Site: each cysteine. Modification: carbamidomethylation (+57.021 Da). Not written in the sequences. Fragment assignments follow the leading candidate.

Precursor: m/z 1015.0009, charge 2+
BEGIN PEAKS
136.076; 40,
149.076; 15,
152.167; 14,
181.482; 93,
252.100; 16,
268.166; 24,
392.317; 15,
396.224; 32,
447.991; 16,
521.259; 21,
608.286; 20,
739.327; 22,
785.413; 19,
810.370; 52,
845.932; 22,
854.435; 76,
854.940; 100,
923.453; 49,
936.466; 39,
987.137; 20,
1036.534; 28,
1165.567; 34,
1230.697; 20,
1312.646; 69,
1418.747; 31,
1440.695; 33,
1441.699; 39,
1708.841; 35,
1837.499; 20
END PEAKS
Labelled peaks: 136.076 imm Y | 268.166 PGL internal | 396.224 PGLQ internal | 521.259 y5 | 608.286 y6 | 739.327 y7 | 810.370 y8 | 845.932 y16-NH3^2 | 854.435 y16^2 | 854.940 y16^2 M+1 | 923.453 y9 | 1036.534 y10 | 1165.567 y11 | 1312.646 y12 | 1440.695 y13 | 1441.699 y13 M+1
Rank 1: ASYPGLQFEIIAMSTTGDK - very high
Modified residues: none
Chemical formula: C90H141N21O30S
Monoisotopic mass: 2027.9874 Da
Precursor mass error: -0.1 ppm
Matched intensity: 65%
Observed mass: 2027.987 Da

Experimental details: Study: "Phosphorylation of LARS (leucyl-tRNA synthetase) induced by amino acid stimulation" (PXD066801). The sample originates from Homo sapiens. Experimental condition: strain: HEK293T; material: cells; genotype: overexpression of FLAG-tagged LARS; extract: anti-FLAG affinity purification, in-gel digest of LARS band. The peptides come from proteins digested with trypsin. Analysis was carried out on Orbitrap Eclipse.